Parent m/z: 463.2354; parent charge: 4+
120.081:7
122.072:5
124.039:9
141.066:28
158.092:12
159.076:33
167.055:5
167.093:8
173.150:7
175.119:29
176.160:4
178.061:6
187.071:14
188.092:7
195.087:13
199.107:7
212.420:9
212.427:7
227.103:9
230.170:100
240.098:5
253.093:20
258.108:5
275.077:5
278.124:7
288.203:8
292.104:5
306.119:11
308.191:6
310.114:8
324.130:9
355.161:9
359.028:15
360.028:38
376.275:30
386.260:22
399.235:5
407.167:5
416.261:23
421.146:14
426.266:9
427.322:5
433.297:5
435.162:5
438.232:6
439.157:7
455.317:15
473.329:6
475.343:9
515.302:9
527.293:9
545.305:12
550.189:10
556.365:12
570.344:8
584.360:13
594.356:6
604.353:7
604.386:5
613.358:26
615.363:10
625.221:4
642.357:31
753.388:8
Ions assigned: 175.119 (y1) | 288.203 (y2) | 416.261 (y3) | 545.305 (y4) | 642.357 (y5) | 613.358 (y8++) | 187.071 (b2) | 625.221 (b6) | 158.092 (y1-NH3) | 399.235 (y3-NH3) | 527.293 (y4-H2O) | 753.388 (y6-H2O) | 604.353 (y8-H2O++) | 159.076 (a2) | 306.119 (EGH-H2O internal) | 310.114 (GHD internal) | 324.130 (EGH internal) | 355.161 (PEQ internal) | 407.167 (GHDP internal) | 439.157 (EGHD internal) | 570.344 (DPK(tmt) internal) | 584.360 (PK(tmt)E internal) | 230.170 (whole tag)
Proposed sequence: GEEGHDPK(tmt)EPEQLR
Estimated probability: 99%
Modifications: a TMT 6/10/11-plex tag on K8; Elemental formula: C75[13C]4H125N22[15N]O28; Calculated mass: 1848.9169 Da; Precursor mass error: -2.4 ppm; Bond coverage: 7 of 13; Protein: Heterogeneous nuclear ribonucleoprotein A3 (Hnrnpa3, Q8BG05); Protein positions: 22-35; Taxon: Mus musculus; Order taken from the database: G1-E2, E3-D6, P7-E9

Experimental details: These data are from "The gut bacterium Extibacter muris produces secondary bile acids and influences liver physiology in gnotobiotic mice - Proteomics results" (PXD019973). Organism(s): Mus musculus. Sample details: material: liver. Proteolysis: trypsin. Acquisition was done on Q Exactive HF.